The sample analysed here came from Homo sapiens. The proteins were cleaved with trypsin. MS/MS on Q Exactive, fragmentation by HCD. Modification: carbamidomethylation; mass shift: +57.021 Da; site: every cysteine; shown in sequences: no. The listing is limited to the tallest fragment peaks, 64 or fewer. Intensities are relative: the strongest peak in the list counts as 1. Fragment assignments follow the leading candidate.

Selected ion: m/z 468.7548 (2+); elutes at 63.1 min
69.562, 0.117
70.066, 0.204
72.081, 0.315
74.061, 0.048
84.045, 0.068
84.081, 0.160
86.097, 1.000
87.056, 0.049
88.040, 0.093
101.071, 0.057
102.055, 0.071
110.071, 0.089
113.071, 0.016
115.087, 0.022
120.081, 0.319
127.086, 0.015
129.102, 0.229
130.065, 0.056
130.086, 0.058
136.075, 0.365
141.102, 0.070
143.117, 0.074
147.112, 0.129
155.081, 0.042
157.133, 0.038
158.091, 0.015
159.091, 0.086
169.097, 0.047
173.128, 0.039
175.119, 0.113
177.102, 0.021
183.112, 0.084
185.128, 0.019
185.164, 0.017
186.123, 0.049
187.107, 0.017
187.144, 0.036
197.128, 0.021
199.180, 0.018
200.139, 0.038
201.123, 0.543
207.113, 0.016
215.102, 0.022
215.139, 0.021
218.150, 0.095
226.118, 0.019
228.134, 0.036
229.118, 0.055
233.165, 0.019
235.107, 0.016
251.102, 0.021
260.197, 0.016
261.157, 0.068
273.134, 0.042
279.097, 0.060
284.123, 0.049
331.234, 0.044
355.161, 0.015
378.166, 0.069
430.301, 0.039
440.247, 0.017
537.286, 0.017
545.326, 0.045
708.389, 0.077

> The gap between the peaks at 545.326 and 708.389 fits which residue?
The residue mass of tyrosine (Y) is 163.063, which matches the gap of 163.063.

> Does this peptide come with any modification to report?
No, none.

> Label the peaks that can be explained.
mz,ion
147.112,y1
218.150,y2
331.234,y3
430.301,y4
545.326,y5
708.389,y6
229.118,b2
129.102,y1-H2O
130.086,y1-NH3
200.139,y2-H2O
88.040,a1
201.123,a2
157.133,int(LA-CO)
185.128,int(LA)
187.107,int(DV-CO)
215.102,int(DV)
251.102,int(YD-CO)
279.097,int(YD)
378.166,int(YDV)
72.081,imm V
84.081,imm K-NH3
86.097,imm L/I
136.075,imm Y

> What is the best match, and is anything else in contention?
DLYDVLAK, 99%